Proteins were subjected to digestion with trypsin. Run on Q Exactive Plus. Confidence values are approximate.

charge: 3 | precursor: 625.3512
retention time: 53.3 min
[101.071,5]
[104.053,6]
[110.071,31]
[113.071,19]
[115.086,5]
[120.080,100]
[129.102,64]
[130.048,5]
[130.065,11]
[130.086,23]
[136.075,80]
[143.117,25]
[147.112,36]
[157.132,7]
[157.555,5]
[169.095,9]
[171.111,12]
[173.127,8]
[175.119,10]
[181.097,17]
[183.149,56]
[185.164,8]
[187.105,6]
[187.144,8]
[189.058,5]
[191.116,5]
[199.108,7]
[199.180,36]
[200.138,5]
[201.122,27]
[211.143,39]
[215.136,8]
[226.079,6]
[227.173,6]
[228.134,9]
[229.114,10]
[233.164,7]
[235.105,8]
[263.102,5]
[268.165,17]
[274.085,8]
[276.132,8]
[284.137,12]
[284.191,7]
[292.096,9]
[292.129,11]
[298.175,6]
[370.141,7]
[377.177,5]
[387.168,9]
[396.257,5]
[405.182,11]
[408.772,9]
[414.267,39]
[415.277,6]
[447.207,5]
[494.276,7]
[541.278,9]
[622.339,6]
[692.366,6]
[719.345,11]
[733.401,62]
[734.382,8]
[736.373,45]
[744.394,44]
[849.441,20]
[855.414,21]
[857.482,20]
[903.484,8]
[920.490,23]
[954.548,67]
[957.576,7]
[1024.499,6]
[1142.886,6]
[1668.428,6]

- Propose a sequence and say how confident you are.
  KFAFQNLAPLGC(+57.02)LPAVK
Estimated probability: 99%

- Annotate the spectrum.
  immonium F 120.080, y9 954.548, y1-18 129.102, b6 736.373, y7 744.394, y4 414.267, y1 147.112, y1-17 130.086, b8 920.490, b7 849.441, y8 857.482, int PLG 268.165, b6-17 719.345, int PLGC(+57.02)L 541.278, b8-17 903.484, b4 494.276, b5 622.339, y4-18 396.257, immonium Q 101.071

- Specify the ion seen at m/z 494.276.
  The ion b4 accounts for m/z 494.276: the first 4 residues (KFAF), charge 1+.

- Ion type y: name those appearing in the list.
  y1, y4, y7, y8 and y9.

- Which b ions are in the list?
  b4, b5, b6, b7 and b8.

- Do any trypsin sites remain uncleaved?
  1, after K1.